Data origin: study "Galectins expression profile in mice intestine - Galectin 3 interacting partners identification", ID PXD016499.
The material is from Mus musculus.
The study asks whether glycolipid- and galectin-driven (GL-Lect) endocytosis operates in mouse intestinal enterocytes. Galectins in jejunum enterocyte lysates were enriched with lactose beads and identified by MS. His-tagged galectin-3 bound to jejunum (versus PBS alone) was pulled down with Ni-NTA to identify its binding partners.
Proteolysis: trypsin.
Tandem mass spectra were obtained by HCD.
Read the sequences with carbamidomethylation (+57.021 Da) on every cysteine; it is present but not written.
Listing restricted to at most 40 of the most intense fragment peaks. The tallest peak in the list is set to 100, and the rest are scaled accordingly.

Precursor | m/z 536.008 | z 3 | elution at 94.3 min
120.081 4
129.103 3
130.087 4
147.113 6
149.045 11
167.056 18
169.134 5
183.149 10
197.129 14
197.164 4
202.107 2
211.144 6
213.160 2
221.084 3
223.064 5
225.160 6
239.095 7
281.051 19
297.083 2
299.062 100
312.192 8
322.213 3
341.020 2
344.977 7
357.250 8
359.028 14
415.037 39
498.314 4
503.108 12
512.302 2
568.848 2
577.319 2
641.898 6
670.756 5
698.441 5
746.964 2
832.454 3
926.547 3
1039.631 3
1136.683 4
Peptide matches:
- LPLFDAIRPLIPLK [0.99]
Modified residues: none
Formula: C79H132N18O17
Intensity explained: 19%
Backbone bonds with an ion: 8 of 13
Taxon: Mus musculus
Residues the ladder does not order: F4-R8, P12-L13
Marked peaks:
120.081 4 immonium F
129.103 3 y1-H2O
130.087 4 y1-NH3
147.113 6 y1
149.045 11 unassigned
167.056 18 unassigned
169.134 5 unassigned
183.149 10 a2
197.129 14 unassigned
197.164 4 unassigned
202.107 2 unassigned
211.144 6 b2
213.160 2 unassigned
221.084 3 unassigned
223.064 5 unassigned
225.160 6 unassigned
239.095 7 unassigned
281.051 19 unassigned
297.083 2 unassigned
299.062 100 unassigned
312.192 8 unassigned
322.213 3 unassigned
341.020 2 unassigned
344.977 7 unassigned
357.250 8 y3
359.028 14 unassigned
415.037 39 unassigned
498.314 4 y13+++
503.108 12 unassigned
512.302 2 b9++
568.848 2 b10++
577.319 2 unassigned
641.898 6 y11++
670.756 5 unassigned
698.441 5 y12++
746.964 2 y13++
832.454 3 unassigned
926.547 3 b8
1039.631 3 unassigned
1136.683 4 b10